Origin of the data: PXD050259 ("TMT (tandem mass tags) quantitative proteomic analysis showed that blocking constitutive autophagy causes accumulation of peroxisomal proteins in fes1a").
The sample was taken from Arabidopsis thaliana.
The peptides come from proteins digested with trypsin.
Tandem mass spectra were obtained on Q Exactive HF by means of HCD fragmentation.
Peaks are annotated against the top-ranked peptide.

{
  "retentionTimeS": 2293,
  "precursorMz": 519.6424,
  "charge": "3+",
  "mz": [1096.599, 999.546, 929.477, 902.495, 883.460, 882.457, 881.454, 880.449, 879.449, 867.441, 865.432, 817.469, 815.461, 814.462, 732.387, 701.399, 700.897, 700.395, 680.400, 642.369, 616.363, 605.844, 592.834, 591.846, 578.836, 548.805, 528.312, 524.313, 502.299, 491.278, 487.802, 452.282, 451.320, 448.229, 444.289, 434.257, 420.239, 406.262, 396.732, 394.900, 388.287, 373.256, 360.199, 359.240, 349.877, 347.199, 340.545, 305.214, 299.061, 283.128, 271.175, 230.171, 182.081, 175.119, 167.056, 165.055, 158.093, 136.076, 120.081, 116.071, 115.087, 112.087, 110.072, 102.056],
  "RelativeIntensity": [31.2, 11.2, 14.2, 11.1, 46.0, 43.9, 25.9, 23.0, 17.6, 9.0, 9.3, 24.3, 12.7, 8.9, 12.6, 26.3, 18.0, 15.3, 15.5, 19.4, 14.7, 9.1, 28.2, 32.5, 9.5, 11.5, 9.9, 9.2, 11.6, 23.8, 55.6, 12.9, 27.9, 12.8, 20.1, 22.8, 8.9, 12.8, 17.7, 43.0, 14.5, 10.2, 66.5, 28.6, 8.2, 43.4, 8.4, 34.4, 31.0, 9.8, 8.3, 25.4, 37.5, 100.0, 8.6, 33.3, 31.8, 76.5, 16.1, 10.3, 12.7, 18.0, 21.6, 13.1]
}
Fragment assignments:
m/z 102.056: E immonium
m/z 112.087: R-NH3 immonium
m/z 158.093: y1-NH3
m/z 175.119: y1
m/z 271.175: b2-NH3++
m/z 305.214: tag ion
m/z 373.256: y3
m/z 502.299: y4
m/z 528.312: b7++
m/z 548.805: y10++
m/z 592.834: b8++
m/z 642.369: b9++
m/z 732.387: y6
m/z 902.495: y8
m/z 999.546: y9
m/z 1096.599: y10
Sequence: (+304.21)-RPPGLTEEVVR (firm, 99%)
PTMs: a TMTpro tag on the N-terminus
Monoisotopic mass: 1555.9007 Da
Precursor error: +3.0 ppm
Share of listed intensity explained: 25%
Bonds covered: 8 of 10
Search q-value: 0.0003
Measured neutral mass: 1555.905 Da